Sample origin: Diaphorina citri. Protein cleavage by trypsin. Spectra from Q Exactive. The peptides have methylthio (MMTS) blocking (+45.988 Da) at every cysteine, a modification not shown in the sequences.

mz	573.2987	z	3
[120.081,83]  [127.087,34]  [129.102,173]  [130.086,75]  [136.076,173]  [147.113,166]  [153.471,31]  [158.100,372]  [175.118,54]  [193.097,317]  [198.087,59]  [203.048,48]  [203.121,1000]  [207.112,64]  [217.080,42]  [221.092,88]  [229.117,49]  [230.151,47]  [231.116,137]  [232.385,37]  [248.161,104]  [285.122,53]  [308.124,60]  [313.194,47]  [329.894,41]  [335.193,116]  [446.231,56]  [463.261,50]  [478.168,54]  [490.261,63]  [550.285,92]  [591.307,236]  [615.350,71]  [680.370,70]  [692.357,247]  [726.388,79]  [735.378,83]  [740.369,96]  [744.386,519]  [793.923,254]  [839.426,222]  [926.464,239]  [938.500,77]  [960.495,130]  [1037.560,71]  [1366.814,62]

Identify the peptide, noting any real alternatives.
MVEELRPDVVSQSTK, probability 0.99

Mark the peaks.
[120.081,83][?]  [127.087,34][?]  [129.102,173][y1-H2O]  [130.086,75][y1-NH3]  [136.076,173][?]  [147.113,166][y1]  [153.471,31][?]  [158.100,372][?]  [175.118,54][?]  [193.097,317][?]  [198.087,59][?]  [203.048,48][?]  [203.121,1000][a2]  [207.112,64][?]  [217.080,42][?]  [221.092,88][?]  [229.117,49][VE internal]  [230.151,47][y2-H2O]  [231.116,137][b2]  [232.385,37][?]  [248.161,104][y2]  [285.122,53][?]  [308.124,60][?]  [313.194,47][?]  [329.894,41][?]  [335.193,116][y3]  [446.231,56][y4-NH3]  [463.261,50][?]  [478.168,54][?]  [490.261,63][?]  [550.285,92][y5]  [591.307,236][?]  [615.350,71][y11 2+]  [680.370,70][?]  [692.357,247][b12 2+]  [726.388,79][?]  [735.378,83][y13-H2O 2+]  [740.369,96][b6-H2O]  [744.386,519][y13 2+]  [793.923,254][y14 2+]  [839.426,222][?]  [926.464,239][?]  [938.500,77][?]  [960.495,130][y9]  [1037.560,71][?]  [1366.814,62][?]

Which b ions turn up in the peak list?
b2 and b12.

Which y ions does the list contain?
y1, y2, y3, y5, y9, y11, y13 and y14.

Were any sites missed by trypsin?
Missed cleavages: none.